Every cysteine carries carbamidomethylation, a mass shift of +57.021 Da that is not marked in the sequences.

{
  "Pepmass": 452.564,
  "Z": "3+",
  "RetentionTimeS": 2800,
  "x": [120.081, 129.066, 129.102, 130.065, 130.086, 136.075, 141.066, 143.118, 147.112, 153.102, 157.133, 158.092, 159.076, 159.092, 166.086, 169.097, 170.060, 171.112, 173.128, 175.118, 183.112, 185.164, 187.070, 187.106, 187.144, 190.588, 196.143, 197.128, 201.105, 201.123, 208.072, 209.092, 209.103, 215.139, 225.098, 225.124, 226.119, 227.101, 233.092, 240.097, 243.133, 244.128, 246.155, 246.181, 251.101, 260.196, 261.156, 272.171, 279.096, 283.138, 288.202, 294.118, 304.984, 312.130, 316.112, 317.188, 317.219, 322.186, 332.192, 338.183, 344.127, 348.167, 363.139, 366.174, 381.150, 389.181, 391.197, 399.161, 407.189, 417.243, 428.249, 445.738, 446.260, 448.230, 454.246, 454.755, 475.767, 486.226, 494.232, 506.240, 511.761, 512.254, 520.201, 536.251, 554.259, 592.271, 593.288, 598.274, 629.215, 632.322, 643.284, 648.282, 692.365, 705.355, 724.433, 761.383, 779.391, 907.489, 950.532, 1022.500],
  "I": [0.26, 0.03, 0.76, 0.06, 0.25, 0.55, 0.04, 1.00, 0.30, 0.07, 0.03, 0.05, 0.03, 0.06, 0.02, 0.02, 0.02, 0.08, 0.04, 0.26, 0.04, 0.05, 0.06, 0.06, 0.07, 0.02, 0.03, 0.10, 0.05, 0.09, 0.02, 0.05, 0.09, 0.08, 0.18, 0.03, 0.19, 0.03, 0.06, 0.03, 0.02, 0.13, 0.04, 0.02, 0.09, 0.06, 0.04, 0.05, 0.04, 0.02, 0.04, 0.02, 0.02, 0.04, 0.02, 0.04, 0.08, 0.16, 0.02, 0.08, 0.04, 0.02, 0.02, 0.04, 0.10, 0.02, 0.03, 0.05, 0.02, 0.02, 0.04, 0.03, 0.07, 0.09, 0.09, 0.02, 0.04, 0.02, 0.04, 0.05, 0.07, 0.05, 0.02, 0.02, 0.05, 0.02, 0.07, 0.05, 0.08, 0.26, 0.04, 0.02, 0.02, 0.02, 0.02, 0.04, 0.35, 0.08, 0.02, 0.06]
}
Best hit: GIYDKFGEEGLK (0.99)
Mods: none; Chemical formula: C62H94N14O20; Matched intensity: 59%; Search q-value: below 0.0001; Protein match: DnaJ homolog subfamily B member 13 (Dnajb13, Q80Y75); Position in protein: 62-73; Neutral mass: 1354.670 Da
Fragment ions:
mz,ion
147.112,y1
260.196,y2
317.219,y3
446.260,y4
632.322,y6
779.391,y7
907.489,y8
454.246,y8^2+
511.761,y9^2+
593.288,y10^2+
171.112,b2
391.197,b7^2+
129.102,y1-H2O
130.086,y1-NH3
428.249,y4-H2O
761.383,y7-H2O
445.738,y8-NH3^2+
153.102,b2-H2O
143.118,a2
159.076,GE-CO internal
187.070,GE internal
244.128,DK internal
251.101,YD-CO internal
279.096,YD internal
316.112,GEE internal
407.189,YDK internal
554.259,YDKF internal
120.081,imm. F
136.075,imm. Y

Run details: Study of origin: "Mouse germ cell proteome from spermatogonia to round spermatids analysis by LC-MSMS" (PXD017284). This one is from Mus musculus. Sample details: material: male germ cells; time: round spermatids; fraction: fraction 1. Cleavage enzyme: trypsin. MS/MS on Q Exactive HF, fragmentation by HCD.